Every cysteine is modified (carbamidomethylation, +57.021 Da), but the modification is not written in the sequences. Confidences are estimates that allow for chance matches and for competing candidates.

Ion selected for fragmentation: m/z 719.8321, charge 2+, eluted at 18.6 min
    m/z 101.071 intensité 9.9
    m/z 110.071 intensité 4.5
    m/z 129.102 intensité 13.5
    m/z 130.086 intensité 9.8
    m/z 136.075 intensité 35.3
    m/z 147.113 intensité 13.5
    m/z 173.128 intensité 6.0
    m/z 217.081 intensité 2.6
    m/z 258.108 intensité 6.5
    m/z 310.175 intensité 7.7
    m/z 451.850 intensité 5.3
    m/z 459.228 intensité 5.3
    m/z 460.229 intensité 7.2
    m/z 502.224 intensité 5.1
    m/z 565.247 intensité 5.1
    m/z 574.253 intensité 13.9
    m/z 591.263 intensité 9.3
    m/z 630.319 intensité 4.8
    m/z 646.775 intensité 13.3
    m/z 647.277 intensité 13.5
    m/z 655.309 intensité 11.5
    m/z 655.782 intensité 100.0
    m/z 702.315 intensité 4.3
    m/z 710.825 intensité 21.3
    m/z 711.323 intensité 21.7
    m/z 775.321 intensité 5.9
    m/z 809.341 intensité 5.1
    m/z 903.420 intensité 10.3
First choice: no reliable match

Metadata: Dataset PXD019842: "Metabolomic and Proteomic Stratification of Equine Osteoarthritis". Sampled organism(s): Equus caballus. Sample details: material: synovial fluid; extract: ProteoMiner depleted. Enzyme used for proteolysis: trypsin. Note that the instrument was Q Exactive.